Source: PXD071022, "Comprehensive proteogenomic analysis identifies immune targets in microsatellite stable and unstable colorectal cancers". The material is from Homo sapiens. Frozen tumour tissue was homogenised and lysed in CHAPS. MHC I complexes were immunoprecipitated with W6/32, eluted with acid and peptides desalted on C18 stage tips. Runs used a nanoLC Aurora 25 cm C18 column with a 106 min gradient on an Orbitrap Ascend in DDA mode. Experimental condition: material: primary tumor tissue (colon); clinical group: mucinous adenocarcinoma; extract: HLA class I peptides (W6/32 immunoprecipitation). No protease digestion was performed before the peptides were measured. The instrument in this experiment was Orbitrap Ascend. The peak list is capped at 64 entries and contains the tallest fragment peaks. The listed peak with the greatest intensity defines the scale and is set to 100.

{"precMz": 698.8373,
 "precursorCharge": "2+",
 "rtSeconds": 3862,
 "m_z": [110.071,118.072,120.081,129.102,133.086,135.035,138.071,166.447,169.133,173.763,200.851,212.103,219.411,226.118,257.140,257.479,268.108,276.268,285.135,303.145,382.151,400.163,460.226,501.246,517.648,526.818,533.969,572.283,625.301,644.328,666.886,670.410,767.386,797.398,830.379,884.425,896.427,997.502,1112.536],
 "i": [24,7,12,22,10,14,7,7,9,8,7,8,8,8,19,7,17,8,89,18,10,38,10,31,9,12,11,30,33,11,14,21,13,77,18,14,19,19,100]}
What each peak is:
y2 303.145
y4 501.246
y5 572.283
y7 797.398
y8 884.425
y9 997.502
y10 1112.536
y11^2+ 625.301
b2 285.135
b3 400.163
b8 896.427
b3-18 382.151
a2 257.140
PQ internal 226.118
imm. H 110.071
imm. F 120.081
Peptide: FHDISPQAPTHF (secure, 99%)
Calculated mass: 1395.6571 Da
Backbone bonds with an ion: 8 of 11
Protein's organism: Homo sapiens
Observed mass: 1395.660 Da